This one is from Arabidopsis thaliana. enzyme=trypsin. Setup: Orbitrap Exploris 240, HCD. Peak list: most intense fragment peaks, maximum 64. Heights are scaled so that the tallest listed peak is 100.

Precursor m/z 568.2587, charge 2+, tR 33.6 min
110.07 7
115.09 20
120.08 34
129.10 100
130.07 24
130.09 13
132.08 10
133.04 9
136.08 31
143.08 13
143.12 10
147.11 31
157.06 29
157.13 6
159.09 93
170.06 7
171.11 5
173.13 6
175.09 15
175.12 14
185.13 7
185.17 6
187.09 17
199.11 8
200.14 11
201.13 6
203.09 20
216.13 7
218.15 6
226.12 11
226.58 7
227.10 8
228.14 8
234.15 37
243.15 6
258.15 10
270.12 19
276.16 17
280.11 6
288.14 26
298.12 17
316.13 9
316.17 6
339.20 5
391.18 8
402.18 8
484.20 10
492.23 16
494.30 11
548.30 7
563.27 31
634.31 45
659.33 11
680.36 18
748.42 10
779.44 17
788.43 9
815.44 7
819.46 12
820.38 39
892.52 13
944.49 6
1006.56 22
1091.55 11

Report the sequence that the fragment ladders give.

Given a precursor m/z of 568.2587 and a charge of 2+, the neutral mass equals 1134.503 Da.

y series, C-terminal end first, starting from the mass of water plus a proton (19.018):
y1 147.11: +128.09 = K
y2 276.16: +129.05 = E
y3 391.18: +115.02 = D
y4 492.23: +101.05 = T
y5 563.27: +71.04 = A
y6 634.31: +71.04 = A
y7 820.38: +186.07 = W
Interval from the last y ion to the full peptide (MH+): 315.13 = a gap, perhaps E + W

Putting the steps together: <gap 315.13>WAATDEK. This is not a full sequence.

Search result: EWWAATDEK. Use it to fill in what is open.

315.13 = EW (calculated 315.122)
Calculated mass 1134.498 Da; observed 1134.503 Da.

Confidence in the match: confident, 99%
Annotation: 147.11: y(1), 276.16: y(2), 391.18: y(3), 492.23: y(4), 563.27: y(5), 634.31: y(6), 820.38: y(7), 316.13: b(2), 129.10: y(1)-H2O, 130.09: y(1)-NH3, 258.15: y(2)-H2O, 402.18: y(7)-NH3 2+, 298.12: b(2)-H2O, 484.20: b(3)-H2O, 288.14: a(2), 159.09: imm(W)
Apparently also in the isolation window: KNLVADFISK, 2+, precursor 567.83. Ions: 234.15: y(2), 243.15: b(2), 494.30: y(4), 680.36: y(6), 788.43: b(7), 892.52: y(8), 1006.56: y(9)